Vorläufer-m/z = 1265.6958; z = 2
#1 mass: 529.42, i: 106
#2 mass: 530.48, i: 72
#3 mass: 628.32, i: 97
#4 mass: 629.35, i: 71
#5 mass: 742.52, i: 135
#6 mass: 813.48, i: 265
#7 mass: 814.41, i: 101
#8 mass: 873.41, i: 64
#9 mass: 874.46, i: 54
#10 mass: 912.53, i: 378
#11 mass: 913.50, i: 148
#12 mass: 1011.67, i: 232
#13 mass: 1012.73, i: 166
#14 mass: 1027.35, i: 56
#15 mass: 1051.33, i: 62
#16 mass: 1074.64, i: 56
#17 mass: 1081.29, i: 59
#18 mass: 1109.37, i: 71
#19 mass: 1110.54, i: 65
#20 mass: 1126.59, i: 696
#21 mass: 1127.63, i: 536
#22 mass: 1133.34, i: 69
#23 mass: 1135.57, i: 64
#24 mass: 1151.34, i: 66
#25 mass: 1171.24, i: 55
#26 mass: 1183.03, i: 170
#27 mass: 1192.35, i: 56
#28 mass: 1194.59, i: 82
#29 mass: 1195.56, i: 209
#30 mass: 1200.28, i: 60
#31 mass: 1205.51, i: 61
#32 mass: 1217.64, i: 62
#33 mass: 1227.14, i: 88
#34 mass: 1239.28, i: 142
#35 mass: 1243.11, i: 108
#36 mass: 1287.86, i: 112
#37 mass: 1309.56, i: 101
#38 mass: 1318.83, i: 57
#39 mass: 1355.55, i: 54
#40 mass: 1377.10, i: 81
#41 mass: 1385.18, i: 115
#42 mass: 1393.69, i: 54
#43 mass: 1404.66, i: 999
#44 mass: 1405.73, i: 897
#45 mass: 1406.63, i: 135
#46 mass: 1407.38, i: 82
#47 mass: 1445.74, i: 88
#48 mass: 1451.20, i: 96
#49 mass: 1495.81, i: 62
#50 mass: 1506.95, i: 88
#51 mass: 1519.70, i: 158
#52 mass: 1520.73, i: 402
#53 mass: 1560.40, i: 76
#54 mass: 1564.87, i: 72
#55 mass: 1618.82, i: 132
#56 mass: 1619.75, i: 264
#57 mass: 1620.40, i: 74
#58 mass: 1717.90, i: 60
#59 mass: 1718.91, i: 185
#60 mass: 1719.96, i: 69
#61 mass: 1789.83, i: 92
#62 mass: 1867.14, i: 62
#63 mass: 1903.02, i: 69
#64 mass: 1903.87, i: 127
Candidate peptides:
1. [TMT6plex]-DALVNAVVDPLSAYSSAVASVPR (prob. 90%)
Mods: a TMT 6/10/11-plex tag on the N-terminus | Elemental formula: C109[13C]4H185N28[15N]O36 | Precursor error: +5.1 ppm | Matched intensity: 58% | Backbone bonds with an ion: 7 of 22 | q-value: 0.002 | Protein: SEC24 homolog B, COPII coat complex component (Sec24b, Q80ZX0) | Protein positions: 1023-1045 | Organism: Mus musculus
Explained peaks: y_9+ (873.41) | y_12+ (1194.59) | y_14+ (1404.66) | y_15+ (1519.70) | y_16+ (1618.82) | y_17+ (1717.90) | b_5+ (742.52) | b_6+ (813.48) | b_7+ (912.53) | b_8+ (1011.67) | b_9+ (1126.59) | b_10-H2O+ (1205.51) | b_11-H2O+ (1318.83) | a_10+ (1195.56) | b_3+ or y_5+ (529.42) | y_6+ or b_4+ (628.32) | b_6+ 13C (814.41) | b_7+ 13C (913.50) | b_8+ 13C (1012.73) | b_9+ 13C (1127.63) | y_14+ 13C (1405.73)

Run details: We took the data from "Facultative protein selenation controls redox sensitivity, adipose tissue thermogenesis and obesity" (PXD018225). Derived from Mus musculus. Enzyme used for proteolysis: trypsin. Measured on LTQ Orbitrap Velos (CID). Low-resolution MS/MS; allow 0.5 m/z on fragment masses.